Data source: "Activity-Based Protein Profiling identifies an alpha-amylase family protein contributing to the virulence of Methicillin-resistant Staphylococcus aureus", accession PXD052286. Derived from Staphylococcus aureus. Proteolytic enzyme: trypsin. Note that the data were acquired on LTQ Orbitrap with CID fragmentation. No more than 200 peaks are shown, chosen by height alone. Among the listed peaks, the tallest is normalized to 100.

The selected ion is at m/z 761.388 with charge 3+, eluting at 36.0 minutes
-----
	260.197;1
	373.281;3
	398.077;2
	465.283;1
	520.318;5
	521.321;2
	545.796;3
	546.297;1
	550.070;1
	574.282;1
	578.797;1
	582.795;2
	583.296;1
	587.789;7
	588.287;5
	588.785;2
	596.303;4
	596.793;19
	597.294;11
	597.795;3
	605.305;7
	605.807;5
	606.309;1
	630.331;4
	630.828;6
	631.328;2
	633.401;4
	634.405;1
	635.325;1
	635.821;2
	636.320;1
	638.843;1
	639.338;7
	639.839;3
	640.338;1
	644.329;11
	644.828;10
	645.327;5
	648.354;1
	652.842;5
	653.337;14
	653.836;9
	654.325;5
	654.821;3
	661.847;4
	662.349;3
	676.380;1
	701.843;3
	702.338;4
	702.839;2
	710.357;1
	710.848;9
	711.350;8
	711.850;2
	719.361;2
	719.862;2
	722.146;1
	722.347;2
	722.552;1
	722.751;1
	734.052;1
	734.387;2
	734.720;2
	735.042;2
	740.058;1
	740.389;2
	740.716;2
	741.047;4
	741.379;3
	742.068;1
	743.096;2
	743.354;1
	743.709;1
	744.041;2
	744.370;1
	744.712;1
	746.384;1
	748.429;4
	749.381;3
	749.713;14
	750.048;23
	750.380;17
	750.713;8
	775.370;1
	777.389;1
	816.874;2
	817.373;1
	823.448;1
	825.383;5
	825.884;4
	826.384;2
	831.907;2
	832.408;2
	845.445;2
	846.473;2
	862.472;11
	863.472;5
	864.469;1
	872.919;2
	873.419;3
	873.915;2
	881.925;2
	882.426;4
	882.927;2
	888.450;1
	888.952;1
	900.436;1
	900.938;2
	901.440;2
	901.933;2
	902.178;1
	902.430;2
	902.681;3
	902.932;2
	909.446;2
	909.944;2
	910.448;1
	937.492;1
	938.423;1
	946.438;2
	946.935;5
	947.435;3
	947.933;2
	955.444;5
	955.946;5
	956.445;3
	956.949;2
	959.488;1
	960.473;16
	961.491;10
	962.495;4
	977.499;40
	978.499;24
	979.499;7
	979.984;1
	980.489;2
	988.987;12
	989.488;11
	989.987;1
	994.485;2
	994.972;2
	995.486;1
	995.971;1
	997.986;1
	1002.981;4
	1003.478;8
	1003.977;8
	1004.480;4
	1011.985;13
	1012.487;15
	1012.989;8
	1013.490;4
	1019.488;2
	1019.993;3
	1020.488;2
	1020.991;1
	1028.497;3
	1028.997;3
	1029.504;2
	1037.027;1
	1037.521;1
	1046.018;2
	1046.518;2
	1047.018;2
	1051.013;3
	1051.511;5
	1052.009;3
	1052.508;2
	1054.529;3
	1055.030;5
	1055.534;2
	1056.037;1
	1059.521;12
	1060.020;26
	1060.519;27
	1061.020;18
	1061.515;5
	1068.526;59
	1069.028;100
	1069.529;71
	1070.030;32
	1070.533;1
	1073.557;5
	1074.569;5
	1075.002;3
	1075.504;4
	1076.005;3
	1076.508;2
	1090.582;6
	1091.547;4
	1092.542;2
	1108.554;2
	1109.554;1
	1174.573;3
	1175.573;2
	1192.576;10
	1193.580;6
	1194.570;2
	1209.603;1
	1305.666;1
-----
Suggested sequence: [Acetyl]-ENQRFFLITVYYENYLK (moderate)
Peak labels: y2 +LK = 260.197, y8 = 1091.547, y9 +T = 1192.576, y9²⁺ = 596.793, y10 +I = 1305.666, y10²⁺ = 653.337, b7 = 977.499, b8 +I = 1090.582, b8²⁺ = 545.796, b9²⁺ +T = 596.303, b13²⁺ = 873.419, b15²⁺ +NY = 1011.985, b16²⁺ +L = 1068.526, y10-H2O²⁺ = 644.329, b7-H2O = 959.488, b7-NH3 = 960.473, b8-NH3 = 1073.557, b9-NH3 = 1174.573, b9-NH3²⁺ = 587.789, b15-H2O²⁺ = 1002.981, b15-NH3²⁺ = 1003.478, b16-H2O²⁺ = 1059.521, b16-NH3²⁺ = 1060.020, b8²⁺ M+1 = 546.297, b9-NH3²⁺ M+1 = 588.287, b9-NH3²⁺ M+2 = 588.785, y9²⁺ M+1 = 597.294, y9²⁺ M+2 = 597.795, y10-H2O²⁺ M+1 = 644.828, y10-H2O²⁺ M+2 = 645.327, y10²⁺ M+1 = 653.836, b13²⁺ M+1 = 873.915, b7 M+1 = 978.499, b7 M+2 = 979.499, b15-NH3²⁺ M+1 = 1003.977, b15-NH3²⁺ M+2 = 1004.480, b15²⁺ M+1 = 1012.487, b15²⁺ M+2 = 1012.989, b15²⁺ M+3 = 1013.490, b16-NH3²⁺ M+1 = 1060.519, b16-NH3²⁺ M+2 = 1061.020, b16-NH3²⁺ M+3 = 1061.515, b16²⁺ M+1 = 1069.028, b16²⁺ M+2 = 1069.529, b16²⁺ M+3 = 1070.030, b8-NH3 M+1 = 1074.569, y8 M+1 = 1092.542, b9-NH3 M+1 = 1175.573, y9 M+1 = 1193.580